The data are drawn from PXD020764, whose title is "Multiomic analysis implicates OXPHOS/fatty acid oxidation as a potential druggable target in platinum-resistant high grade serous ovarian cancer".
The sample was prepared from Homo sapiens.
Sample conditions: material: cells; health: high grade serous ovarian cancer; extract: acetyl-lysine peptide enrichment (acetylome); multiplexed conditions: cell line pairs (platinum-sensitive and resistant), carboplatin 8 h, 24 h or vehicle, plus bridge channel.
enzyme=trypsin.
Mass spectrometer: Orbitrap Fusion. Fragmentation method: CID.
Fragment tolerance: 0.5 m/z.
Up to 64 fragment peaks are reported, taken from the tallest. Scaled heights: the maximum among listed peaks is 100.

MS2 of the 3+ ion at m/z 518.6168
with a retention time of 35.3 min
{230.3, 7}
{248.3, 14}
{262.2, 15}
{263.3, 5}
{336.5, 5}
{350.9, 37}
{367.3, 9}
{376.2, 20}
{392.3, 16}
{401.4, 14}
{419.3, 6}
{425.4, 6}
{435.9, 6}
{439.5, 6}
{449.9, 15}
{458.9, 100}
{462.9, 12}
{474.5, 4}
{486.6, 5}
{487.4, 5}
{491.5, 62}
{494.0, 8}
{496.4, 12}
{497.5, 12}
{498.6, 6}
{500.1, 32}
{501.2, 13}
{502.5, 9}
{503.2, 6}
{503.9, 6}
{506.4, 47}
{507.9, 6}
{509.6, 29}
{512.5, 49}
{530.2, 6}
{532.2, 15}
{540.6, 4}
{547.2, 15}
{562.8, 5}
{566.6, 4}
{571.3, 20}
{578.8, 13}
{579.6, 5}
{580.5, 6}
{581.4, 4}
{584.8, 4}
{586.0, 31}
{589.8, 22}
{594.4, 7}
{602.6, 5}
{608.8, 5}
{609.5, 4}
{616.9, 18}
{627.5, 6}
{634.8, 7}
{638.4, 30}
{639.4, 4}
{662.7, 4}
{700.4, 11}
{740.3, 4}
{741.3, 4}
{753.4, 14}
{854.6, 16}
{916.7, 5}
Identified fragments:
376.2  y1 +K[TMT6plex]
491.5  y2 +D
638.4  y3 +F
753.4  y4 +D
854.6  y5 +T
594.4  y7^2 +YK[Acetyl]
367.3  b1 +[TMT6plex]-H
530.2  b2 +Y
700.4  b3 +K[Acetyl]
350.9  b3^2
401.4  b4^2 +T
916.7  b5 +D
458.9  b5^2
532.2  b6^2 +F
589.8  b7^2 +D
392.3  b4-18^2
449.9  b5-18^2
639.4  y3 M+1
Matches:
  [TMT6plex]-HYK[Acetyl]TDFDK[TMT6plex] - high
Share of listed intensity explained: 45%
Backbone bonds with an ion: 7 of 7
Organism: Homo sapiens
Observed mass: 1552.829 Da
Stretches of unproven order: none